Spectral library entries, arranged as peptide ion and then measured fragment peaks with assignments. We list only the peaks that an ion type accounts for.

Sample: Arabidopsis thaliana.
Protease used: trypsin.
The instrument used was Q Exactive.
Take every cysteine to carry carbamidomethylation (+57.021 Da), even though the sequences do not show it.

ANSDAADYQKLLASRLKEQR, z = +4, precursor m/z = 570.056
371.116 9 b4-NH3
494.285 10 y8²⁺
544.985 19 y13³⁺
550.832 32 y9²⁺
583.330 30 y14³⁺
607.368 67 y10²⁺
630.698 100 y16³⁺
669.036 52 y17³⁺
671.429 45 y11²⁺
698.048 98 y18³⁺
735.449 42 y12²⁺
816.977 52 y13²⁺
874.498 73 y14²⁺
910.017 58 y15²⁺
945.538 27 y16²⁺
Match probability: 0.99

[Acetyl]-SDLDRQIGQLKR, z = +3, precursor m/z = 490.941
484.941 11 parent-H2O³⁺
499.811 24 y8²⁺
513.280 4 int(LDRQ)
544.356 17 y4
548.817 16 y9-NH3²⁺
557.332 62 y9²⁺
584.352 10 y5-NH3
601.384 47 y5
605.359 13 y10-NH3²⁺
613.872 58 y10²⁺
662.879 29 y11-NH3²⁺
671.390 100 y11²⁺
757.349 29 b6
Match probability: 0.99

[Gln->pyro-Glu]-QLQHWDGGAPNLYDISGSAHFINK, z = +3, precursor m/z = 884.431
462.252 4 a4
490.245 7 b4
521.310 5 y4
603.278 9 int(PNLYD)
650.814 12 b12²⁺
658.371 5 y5
676.326 9 b5
729.404 2 y6
791.351 9 b6
848.372 5 b7
856.444 2 y8-NH3
873.463 18 y8
905.393 20 b8
948.437 10 a9
960.494 39 y9
976.429 100 b9
1073.580 13 y10
1187.546 82 b11
1300.611 26 b12
1351.666 31 y12
1578.705 29 b14
Match probability: 0.99